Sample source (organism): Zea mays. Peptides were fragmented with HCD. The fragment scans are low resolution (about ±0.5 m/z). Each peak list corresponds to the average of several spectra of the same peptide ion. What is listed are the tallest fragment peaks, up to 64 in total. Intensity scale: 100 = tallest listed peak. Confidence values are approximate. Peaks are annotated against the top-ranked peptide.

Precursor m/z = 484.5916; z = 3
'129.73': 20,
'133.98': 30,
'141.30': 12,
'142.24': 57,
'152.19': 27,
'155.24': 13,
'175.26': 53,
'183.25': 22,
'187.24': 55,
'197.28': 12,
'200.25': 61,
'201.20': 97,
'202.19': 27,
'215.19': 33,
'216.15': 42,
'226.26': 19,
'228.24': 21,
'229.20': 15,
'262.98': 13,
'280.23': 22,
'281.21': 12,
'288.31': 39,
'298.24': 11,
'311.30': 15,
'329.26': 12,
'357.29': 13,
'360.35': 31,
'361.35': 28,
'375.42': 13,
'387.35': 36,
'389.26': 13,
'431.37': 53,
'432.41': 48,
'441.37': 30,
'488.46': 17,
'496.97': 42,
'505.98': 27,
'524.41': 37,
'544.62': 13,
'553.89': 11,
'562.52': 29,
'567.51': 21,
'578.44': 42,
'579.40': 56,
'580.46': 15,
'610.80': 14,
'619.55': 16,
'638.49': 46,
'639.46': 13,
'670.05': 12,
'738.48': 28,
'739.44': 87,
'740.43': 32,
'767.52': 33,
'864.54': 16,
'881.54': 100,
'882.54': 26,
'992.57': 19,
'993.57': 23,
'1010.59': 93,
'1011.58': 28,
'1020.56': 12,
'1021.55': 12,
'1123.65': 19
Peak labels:
- 175.26: y1 +R
- 288.31: y2 +L
- 387.35: y3 +V
- 524.41: y4 +H
- 262.98: y4^2
- 638.49: y5 +N
- 767.52: y6 +E
- 881.54: y7 +N
- 441.37: y7^2
- 1010.59: y8 +E
- 505.98: y8^2
- 1123.65: y9 +L
- 562.52: y9^2
- 619.55: y10^2 +N
- 670.05: y11^2 +T
- 215.19: b2 +LT
- 329.26: b3 +N
- 864.54: y7-NH3
- 992.57: y8-H2O
- 993.57: y8-NH3
- 197.28: b2-H2O
- 187.24: a2
- 375.42: y6-H2O^2 or y9^3
- 882.54: y7+i
- 1011.58: y8+i
Candidate: LTNLENENHVLR
Confidence in the match: 99%
Formula: C61H102N20O21; Calculated mass: 1450.7528 Da; Intensity explained: 42%; Bond coverage: 11 of 11; Species: Zea mays